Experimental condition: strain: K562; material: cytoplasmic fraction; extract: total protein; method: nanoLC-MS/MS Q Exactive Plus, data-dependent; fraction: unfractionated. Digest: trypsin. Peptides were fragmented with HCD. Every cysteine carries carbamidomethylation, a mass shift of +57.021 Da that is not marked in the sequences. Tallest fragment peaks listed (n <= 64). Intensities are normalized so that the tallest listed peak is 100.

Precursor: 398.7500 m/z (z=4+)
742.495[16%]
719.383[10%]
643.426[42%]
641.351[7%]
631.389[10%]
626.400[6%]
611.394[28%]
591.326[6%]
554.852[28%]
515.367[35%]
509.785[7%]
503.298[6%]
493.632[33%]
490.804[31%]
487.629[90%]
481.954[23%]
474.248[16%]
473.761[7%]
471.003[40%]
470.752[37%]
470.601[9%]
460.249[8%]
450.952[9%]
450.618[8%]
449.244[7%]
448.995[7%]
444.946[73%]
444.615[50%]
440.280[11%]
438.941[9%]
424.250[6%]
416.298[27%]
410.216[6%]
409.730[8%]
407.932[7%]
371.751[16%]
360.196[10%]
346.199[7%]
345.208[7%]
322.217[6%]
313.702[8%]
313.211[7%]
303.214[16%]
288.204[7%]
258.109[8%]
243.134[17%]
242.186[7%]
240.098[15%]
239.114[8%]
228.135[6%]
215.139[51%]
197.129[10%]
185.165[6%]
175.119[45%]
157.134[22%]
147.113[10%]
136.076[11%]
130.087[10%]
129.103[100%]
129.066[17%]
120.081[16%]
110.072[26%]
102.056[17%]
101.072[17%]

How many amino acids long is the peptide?
Residues: 13.

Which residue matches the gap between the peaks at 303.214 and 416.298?
With a residue mass of 113.084, leucine or isoleucine (L/I) matches the gap of 113.084.

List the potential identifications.
1) LEQLKTHVQVIKR	90%

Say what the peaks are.
y1 (175.119), y2 (303.214), y3 (416.298), y4 (515.367), y5 (643.426), y5++ (322.217), y6 (742.495), y6++ (371.751), y7++ (440.280), y8++ (490.804), y9++ (554.852), y10++ (611.394), y10+++ (407.932), y11+++ (450.618), y12+++ (493.632), b2 (243.134), y5-NH3 (626.400), y5-NH3++ (313.702), a2 (215.139), imm Q (101.072), imm E (102.056), imm H (110.072), y11+++ iso1 (450.952)

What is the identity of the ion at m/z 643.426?
Ion: y5. m/z: 643.426. Corresponds to the last 5 residues (QVIKR), charge 1+.

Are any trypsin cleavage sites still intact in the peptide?
2; cleavage was missed after K5 and K12.

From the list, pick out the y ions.
y1, y2, y3, y4, y5, y6, y7, y8, y9, y10, y11 and y12.

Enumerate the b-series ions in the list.
b2.